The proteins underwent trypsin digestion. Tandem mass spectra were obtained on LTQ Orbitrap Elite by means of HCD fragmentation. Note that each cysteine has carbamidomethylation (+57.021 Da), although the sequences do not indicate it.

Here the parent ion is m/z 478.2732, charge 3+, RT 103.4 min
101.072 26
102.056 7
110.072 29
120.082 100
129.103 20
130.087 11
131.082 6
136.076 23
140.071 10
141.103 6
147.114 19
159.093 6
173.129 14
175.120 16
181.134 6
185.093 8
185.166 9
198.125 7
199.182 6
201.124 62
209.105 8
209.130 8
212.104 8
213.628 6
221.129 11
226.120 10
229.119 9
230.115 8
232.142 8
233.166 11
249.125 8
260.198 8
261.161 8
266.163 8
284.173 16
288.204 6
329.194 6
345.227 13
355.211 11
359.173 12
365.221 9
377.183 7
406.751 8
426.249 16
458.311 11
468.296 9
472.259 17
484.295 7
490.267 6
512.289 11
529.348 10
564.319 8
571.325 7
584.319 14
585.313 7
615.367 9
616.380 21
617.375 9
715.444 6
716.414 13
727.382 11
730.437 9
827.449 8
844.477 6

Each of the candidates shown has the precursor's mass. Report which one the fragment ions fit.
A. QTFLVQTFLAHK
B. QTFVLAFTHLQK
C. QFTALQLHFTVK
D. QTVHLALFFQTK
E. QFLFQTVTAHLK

Answer: A
Matched b and y ions stand at 10 for A, 4 for B, 2 for C, 2 for D and 3 for E.

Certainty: almost certain
Matched peaks: 101.072 a1; 110.072 imm. H; 120.082 imm. F; 129.103 y1-H2O; 130.087 y1-NH3; 147.114 y1; 212.104 b2-H2O; 230.115 b2; 266.163 y2-H2O; 284.173 y2; 355.211 y3; 359.173 b3-H2O; 377.183 b3; 468.296 y4; 472.259 b4-H2O; 490.267 b4; 571.325 b5-H2O; 615.367 y5; 716.414 y6; 827.449 y7-NH3; 844.477 y7